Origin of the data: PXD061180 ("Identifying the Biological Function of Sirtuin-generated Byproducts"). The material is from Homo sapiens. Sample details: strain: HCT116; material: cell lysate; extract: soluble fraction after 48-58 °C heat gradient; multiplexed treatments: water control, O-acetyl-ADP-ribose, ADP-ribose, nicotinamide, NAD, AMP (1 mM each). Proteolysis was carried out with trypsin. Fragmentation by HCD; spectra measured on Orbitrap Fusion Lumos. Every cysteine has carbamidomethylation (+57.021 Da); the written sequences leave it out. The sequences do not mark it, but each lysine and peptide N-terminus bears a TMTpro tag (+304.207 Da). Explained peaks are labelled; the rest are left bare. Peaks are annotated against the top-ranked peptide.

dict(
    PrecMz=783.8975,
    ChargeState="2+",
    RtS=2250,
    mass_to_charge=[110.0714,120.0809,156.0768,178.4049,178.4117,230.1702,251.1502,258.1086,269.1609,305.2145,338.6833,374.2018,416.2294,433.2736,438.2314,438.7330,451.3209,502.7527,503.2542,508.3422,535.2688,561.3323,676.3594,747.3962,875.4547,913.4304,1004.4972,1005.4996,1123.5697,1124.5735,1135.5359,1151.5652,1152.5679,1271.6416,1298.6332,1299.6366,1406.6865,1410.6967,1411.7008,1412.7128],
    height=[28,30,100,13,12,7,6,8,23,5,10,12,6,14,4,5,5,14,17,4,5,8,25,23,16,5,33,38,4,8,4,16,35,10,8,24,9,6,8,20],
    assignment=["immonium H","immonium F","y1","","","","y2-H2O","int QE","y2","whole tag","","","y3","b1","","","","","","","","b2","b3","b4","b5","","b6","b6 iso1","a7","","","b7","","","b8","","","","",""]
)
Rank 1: QQDAQEFFLH, 99%
Mods: only the fixed ones | Elemental formula: C65[13C]7H104N16[15N]2O21 | Calculated mass: 1565.7799 Da | Mass error: +0.4 ppm | Bonds covered: 9 of 9 | Observed mass: 1565.780 Da